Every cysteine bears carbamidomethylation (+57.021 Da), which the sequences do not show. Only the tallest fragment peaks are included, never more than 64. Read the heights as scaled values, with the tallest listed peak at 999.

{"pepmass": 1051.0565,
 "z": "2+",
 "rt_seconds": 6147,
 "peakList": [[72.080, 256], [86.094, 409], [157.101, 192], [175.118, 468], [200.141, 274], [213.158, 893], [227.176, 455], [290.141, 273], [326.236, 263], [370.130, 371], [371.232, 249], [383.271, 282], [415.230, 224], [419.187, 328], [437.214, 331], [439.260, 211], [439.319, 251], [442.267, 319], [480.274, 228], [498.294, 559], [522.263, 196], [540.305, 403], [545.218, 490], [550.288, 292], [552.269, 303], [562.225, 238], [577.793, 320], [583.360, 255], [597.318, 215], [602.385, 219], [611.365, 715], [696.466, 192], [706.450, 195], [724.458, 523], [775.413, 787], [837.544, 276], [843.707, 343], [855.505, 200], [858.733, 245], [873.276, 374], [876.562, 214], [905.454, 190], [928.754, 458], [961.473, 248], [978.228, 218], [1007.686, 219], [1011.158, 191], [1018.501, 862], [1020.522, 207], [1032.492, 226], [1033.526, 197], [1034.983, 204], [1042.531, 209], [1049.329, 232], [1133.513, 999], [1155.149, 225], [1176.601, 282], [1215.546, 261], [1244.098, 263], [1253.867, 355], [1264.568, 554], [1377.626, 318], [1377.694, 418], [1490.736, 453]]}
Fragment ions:
y1 175.118
y2 290.141
y3 437.214
y4 550.288
y6 775.413
y8 961.473
y9 1018.501
y10 1133.513
y11 1264.568
y12 1377.626
y13 1490.736
b2 213.158
b4 383.271
b5 498.294
b6 611.365
b7 724.458
b8 837.544
b5-18 480.274
b7-18 706.450
a7 696.466
precursor-17^2+ 1042.531
int(LL) 227.176
immonium V 72.080
immonium L/I 86.094
Call: VLLGDILLMDGGEPQLFDR
Confidence: very strong
Next best: none found
Modified residues: none | Precursor mass error: +2.8 ppm | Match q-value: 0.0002 | Protein match: Arginine biosynthesis bifunctional protein ArgJ, chloroplastic (L484_014761, W9QLY8) | Protein positions: 314-332

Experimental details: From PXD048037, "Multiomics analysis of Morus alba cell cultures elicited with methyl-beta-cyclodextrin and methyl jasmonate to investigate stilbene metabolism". Biological source: Morus alba. Recorded for this sample: material: suspension culture cells; extract: total protein, phenol extraction, tryptic digest. The sample was digested using trypsin. The spectra come from 6550 iFunnel Q-TOF LC/MS, and fragmentation was by CID.